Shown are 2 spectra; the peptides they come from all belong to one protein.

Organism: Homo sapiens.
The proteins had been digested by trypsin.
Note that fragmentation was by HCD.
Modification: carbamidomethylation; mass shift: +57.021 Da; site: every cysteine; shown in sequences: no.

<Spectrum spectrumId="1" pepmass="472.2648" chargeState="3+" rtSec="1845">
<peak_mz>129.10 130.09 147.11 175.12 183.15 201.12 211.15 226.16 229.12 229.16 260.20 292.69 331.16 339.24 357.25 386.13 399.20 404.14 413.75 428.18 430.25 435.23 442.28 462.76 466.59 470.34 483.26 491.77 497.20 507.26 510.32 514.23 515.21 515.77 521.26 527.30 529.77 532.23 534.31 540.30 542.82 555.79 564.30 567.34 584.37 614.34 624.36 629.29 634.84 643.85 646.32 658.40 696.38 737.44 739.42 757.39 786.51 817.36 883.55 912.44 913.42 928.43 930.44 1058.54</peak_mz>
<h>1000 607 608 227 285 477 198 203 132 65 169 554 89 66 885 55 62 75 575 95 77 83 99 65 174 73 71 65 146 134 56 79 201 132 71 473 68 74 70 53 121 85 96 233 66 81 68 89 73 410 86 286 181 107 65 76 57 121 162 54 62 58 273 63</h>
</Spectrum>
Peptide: KSDNSPKGMIPLK
Estimated probability: 0.99
Peak identities: y1-H2O at 129.10, y1-NH3 at 130.09, y1 at 147.11, IP-CO internal at 183.15, IP internal at 211.15, PK internal at 226.16, y2 at 260.20, b3 at 331.16, y3-H2O at 339.24, y3 at 357.25, SDNS internal at 404.14, b4-NH3 at 428.18, KGMI internal at 430.25, y8++ at 442.28, prec-NH3+++ at 466.59, y4 at 470.34, b5-H2O at 514.23, b5-NH3 at 515.21, b10-NH3++ at 521.26, PKGMI internal at 527.30, b10++ at 529.77, b5 at 532.23, y10-NH3++ at 534.31, y10++ at 542.82, PKGMIP internal at 624.36, b6 at 629.29, b12++ at 634.84, y12++ at 643.85, y6 at 658.40, b7 at 757.39, y8 at 883.55, b9-NH3 at 928.43, b10 at 1058.54

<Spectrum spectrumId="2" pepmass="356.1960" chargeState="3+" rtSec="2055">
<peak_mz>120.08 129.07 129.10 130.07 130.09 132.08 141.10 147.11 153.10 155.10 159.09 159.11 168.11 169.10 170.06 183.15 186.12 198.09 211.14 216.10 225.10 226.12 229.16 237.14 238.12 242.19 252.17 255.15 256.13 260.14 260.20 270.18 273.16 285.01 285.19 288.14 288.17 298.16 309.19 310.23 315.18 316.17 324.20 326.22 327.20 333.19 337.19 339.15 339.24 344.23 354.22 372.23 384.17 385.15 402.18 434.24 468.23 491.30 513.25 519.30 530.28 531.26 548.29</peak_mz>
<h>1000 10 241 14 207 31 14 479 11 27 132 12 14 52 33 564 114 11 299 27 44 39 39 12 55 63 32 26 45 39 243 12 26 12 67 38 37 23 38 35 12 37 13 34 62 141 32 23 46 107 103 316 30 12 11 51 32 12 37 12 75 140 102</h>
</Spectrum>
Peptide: KGSVFNTWK
Estimated probability: 0.99
Peak identities: immonium F at 120.08, y1-H2O at 129.10, y1-NH3 at 130.09, y1 at 147.11, immonium W at 159.09, b2-H2O at 168.11, b2-NH3 at 169.10, b2 at 186.12, NT-H2O internal at 198.09, NT internal at 216.10, b3-H2O at 255.15, b3-NH3 at 256.13, TW-CO internal at 260.14, b3 at 273.16, TW internal at 288.14, y2-H2O at 315.18, y2-NH3 at 316.17, y2 at 333.19, a4 at 344.23, b4-H2O at 354.22, b4 at 372.23, NTW-H2O internal at 384.17, NTW internal at 402.18, y3 at 434.24, a5 at 491.30, b5 at 519.30, y4-H2O at 530.28, y4-NH3 at 531.26, y4 at 548.29

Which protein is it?
Pleckstrin (PLEK, P08567).

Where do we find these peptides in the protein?
KGSVFNTWK (14-22), KSDNSPKGMIPLK (39-51).

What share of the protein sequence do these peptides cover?
22 of 350 residues; coverage 6%.